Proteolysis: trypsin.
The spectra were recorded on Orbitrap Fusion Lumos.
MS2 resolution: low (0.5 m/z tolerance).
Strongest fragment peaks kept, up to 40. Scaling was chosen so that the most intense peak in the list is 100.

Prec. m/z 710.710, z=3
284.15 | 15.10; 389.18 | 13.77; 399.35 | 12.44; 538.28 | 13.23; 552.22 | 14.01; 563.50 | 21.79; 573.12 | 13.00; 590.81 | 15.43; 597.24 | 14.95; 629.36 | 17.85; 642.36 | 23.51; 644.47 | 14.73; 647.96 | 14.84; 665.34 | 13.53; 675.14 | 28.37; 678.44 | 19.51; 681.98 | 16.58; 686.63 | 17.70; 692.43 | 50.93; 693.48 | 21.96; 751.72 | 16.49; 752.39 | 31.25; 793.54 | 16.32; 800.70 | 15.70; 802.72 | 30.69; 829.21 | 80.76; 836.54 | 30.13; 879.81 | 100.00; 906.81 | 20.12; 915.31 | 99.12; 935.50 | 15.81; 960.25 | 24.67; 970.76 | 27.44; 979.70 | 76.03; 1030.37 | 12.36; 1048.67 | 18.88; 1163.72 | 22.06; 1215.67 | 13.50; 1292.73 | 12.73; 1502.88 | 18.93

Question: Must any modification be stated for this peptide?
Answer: No, there is none to report.

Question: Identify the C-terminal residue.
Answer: Arginine, symbol R.

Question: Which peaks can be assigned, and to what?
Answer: 678.44 [y5], 793.54 [y6], 1215.67 [y10], 686.63 [y11(2+)], 800.70 [y13(2+)], 829.21 [y14(2+)], 879.81 [y15(2+)], 915.31 [y16(2+)], 979.70 [y17(2+)], 1030.37 [y18(2+)], 644.47 [b7], 399.35 [y3-17], 284.15 [b3-18], 563.50 [y4 or b11(2+)]

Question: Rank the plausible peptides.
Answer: ATEATGIDRPLLVDDFLQR (high, 99%)

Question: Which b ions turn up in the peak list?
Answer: b7.

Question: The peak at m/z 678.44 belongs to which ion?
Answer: The annotation at m/z 678.44 is y5, which stands for the last 5 residues (DFLQR), charge 1+.

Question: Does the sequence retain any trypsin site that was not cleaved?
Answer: None present.